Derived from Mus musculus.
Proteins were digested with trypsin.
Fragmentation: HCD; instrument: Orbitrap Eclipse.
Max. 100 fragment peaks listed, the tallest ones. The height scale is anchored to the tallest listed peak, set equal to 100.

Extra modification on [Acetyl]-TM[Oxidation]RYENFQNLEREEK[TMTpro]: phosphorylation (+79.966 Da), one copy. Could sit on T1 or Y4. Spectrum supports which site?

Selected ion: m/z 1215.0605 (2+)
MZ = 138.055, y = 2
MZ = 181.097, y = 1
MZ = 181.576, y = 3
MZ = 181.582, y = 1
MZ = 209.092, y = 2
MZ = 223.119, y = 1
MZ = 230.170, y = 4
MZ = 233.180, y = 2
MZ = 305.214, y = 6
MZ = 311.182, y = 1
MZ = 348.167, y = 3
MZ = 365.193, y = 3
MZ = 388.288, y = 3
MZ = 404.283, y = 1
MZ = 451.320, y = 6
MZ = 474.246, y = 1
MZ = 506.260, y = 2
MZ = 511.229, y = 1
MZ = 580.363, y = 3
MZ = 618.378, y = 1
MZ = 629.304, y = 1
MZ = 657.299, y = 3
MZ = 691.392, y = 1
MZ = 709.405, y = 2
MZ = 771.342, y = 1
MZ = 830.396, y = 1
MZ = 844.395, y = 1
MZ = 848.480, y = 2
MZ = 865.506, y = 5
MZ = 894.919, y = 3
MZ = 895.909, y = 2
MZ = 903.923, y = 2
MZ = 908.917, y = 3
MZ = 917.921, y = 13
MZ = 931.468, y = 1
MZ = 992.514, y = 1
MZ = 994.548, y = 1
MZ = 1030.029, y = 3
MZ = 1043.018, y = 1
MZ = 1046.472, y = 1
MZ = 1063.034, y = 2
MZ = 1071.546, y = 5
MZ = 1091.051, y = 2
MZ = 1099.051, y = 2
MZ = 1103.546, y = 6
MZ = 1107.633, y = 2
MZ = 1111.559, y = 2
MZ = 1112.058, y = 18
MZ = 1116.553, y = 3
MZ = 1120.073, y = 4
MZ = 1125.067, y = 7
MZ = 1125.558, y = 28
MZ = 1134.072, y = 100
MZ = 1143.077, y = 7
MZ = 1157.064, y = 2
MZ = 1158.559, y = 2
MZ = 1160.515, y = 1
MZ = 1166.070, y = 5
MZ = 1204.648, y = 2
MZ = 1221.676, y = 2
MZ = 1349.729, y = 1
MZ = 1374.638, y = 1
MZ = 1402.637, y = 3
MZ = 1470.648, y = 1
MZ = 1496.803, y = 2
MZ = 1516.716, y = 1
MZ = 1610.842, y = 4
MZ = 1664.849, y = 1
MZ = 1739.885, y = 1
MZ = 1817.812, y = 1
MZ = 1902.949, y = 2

[Acetyl]-T[Phospho]M[Oxidation]RYENFQNLEREEK[TMTpro], with T1 as the site. The evidence from y13^2 at 1030.029, y14^2 at 1103.546 and y12 at 1902.949 fits T1 and not Y4.

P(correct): 0.99
Peaks accounted for: 305.214: tag ion | 451.320: y1 | 580.363: y2 | 691.392: y3-H2O | 709.405: y3 | 848.480: y4-NH3 | 865.506: y4 | 994.548: y5 | 1030.029: y13^2 | 1071.546: y14-CH4SO^2 | 1103.546: y14^2 | 1107.633: y6 | 1166.070: precursor-H3PO4^2 | 1204.648: y7-NH3 | 1221.676: y7 | 1349.729: y8 | 1496.803: y9 | 1610.842: y10 | 1739.885: y11 | 1902.949: y12